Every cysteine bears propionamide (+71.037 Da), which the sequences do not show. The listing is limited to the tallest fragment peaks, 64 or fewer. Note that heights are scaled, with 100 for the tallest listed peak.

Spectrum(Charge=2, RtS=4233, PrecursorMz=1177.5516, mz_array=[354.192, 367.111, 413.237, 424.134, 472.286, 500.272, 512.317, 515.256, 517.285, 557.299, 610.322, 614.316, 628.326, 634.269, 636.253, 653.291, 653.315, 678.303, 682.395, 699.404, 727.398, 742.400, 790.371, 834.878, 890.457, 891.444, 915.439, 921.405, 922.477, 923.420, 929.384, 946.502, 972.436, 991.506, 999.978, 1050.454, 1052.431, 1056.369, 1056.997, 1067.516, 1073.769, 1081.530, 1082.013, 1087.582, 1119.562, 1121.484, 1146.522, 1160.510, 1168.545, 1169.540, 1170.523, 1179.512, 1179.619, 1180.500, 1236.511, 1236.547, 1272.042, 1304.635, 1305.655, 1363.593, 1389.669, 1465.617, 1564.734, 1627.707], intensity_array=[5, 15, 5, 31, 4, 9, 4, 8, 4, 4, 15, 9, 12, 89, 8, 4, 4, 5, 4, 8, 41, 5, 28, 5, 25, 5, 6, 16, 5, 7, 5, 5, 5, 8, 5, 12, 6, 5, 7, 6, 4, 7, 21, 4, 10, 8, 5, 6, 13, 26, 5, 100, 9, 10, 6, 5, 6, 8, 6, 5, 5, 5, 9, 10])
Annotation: 367.11: y2 +CC | 424.13: y3 +G | 634.27: y5 +PL | 790.37: y6 +R | 921.41: y7 +M | 1050.45: y8 +E | 1121.48: y9 +A | 1363.59: y11 +QN | 1627.71: y13 +YT | 413.24: b4 | 500.27: b5 +S | 628.33: b6 +Q | 727.40: b7 +V | 890.46: b8 +Y | 991.51: b9 +T | 1119.56: b10 +Q | 1304.64: b12 +NA | 1564.73: b14 +EM | 1081.53: b19^2 | 610.32: b6-18 | 699.40: a7 | 1168.55: prec-18^2
Possible sequences:
1) IADISQVYTQNAEMRPLGCC [99%]
Modifications: only the fixed ones; Monoisotopic mass: 2353.0865 Da; Cleavages seen: 15 of 19; Source protein: Proteasome subunit alpha type-6 (PSMA6, P60900); Cleavage: one end was not made by the enzyme

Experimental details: Sample: Homo sapiens. Experimental condition: material: cerebral cortex; clinical group: chronic traumatic encephalopathy; extract: sarkosyl-insoluble fraction. The enzyme used for digestion was trypsin. Which instrument? timsTOF Pro.